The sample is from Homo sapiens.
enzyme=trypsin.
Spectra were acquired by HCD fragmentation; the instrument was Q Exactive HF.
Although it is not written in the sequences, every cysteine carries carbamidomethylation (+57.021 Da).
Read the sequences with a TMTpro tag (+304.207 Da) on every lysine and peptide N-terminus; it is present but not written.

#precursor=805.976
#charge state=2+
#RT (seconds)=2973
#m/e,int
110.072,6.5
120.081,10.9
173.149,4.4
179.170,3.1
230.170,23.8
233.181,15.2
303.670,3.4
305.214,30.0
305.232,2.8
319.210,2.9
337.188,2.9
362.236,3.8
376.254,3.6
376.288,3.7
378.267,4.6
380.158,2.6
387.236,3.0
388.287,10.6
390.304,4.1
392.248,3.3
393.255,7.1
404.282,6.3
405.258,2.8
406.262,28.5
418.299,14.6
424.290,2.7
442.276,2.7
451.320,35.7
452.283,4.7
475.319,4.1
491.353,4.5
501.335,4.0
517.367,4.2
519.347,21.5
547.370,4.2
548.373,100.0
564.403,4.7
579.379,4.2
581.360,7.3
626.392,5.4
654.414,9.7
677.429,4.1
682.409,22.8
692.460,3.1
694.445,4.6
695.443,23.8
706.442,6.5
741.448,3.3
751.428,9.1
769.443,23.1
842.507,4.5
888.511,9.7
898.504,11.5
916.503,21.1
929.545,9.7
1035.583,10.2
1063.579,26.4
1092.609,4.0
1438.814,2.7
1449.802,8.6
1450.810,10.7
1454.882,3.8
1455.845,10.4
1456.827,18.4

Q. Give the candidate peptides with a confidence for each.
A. TLYSFFPK
Reliability: 99%

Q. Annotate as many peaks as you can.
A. {"imm F": 120.081, "tag ion": 305.214, "a1": 378.267, "b1": 406.262, "y1": 451.320, "a2": 491.353, "b2-H2O": 501.335, "b2": 519.347, "y2": 548.373, "a3": 654.414, "y3-H2O": 677.429, "b3": 682.409, "y3": 695.443, "a4": 741.448, "b4-H2O": 751.428, "b4": 769.443, "y4": 842.507, "a5": 888.511, "b5-H2O": 898.504, "b5": 916.503, "y5": 929.545, "a6": 1035.583, "b6": 1063.579, "y6": 1092.609}

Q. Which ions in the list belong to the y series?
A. y1, y2, y3, y4, y5 and y6.

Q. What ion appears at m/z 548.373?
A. m/z 548.373 is y2: the last 2 residues (PK), charge 1+.

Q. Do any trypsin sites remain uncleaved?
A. It has none.

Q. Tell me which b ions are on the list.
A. b1, b2, b3, b4, b5 and b6.